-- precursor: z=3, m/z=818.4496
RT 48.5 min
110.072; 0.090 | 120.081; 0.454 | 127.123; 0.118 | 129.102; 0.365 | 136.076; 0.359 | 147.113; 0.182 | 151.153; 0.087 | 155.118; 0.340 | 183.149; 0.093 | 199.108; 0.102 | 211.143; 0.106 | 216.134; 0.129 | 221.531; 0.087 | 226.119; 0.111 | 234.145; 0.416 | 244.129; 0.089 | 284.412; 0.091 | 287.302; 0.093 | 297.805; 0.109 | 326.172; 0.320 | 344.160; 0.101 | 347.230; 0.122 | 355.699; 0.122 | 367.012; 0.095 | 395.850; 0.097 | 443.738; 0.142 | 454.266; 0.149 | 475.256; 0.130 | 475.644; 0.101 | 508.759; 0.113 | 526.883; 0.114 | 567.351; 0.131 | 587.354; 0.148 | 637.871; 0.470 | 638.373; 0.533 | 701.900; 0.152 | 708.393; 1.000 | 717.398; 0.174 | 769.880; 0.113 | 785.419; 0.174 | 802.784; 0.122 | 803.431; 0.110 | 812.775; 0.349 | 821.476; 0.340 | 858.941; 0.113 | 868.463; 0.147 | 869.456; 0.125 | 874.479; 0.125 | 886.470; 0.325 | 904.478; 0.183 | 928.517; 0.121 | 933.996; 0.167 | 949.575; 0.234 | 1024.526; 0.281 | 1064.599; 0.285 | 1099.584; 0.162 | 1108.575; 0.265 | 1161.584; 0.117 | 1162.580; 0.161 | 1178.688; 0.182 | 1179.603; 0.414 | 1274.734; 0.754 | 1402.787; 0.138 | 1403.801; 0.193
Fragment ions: 147.113 [y1] | 234.145 [y2] | 347.230 [y3] | 708.393 [y6] | 821.476 [y7] | 949.575 [y8] | 1064.599 [y9] | 1274.734 [y11] | 637.871 [y11 2+] | 1402.787 [y13] | 701.900 [y13 2+] | 933.996 [y17 2+] | 1099.584 [y20 2+] | 155.118 [b1] | 587.354 [b5] | 803.431 [b7] | 904.478 [b8] | 1108.575 [b10] | 1179.603 [b11] | 129.102 [y1-H2O] | 216.134 [y2-H2O] | 785.419 [b7-H2O] | 886.470 [b8-H2O] | 443.738 [b8-H2O 2+] | 1161.584 [b11-H2O] | 1162.580 [b11-NH3] | 127.123 [a1] | 812.775 [parent-NH3 3+] | 183.149 [int(PL-CO)] | 199.108 [int(PT)] | 211.143 [int(PL)] | 226.119 [int(GAP)] | 244.129 [int(DK)] | 326.172 [int(PLD)] | 454.266 [int(PLDK)] | 475.256 [int(LPTY)] | 567.351 [int(PLDKL)] | 120.081 [immonium F] | 136.076 [immonium Y] | 638.373 [y11 2+ isotope] | 1403.801 [y13 isotope]
Candidates:
1. [Delta:H(2)C(2)]-KTFLAESTFGAPLDKLPTYLSK 0.65
2. another sequence or form 0.35
Precursor neutral mass: 2452.327 Da

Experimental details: The analysed material came from Prevotella intermedia ATCC 25611 = DSM 20706. Sample conditions: strain: ATCC 25611. Peptides were generated by digestion with trypsin. Source instrument: Orbitrap Fusion Lumos.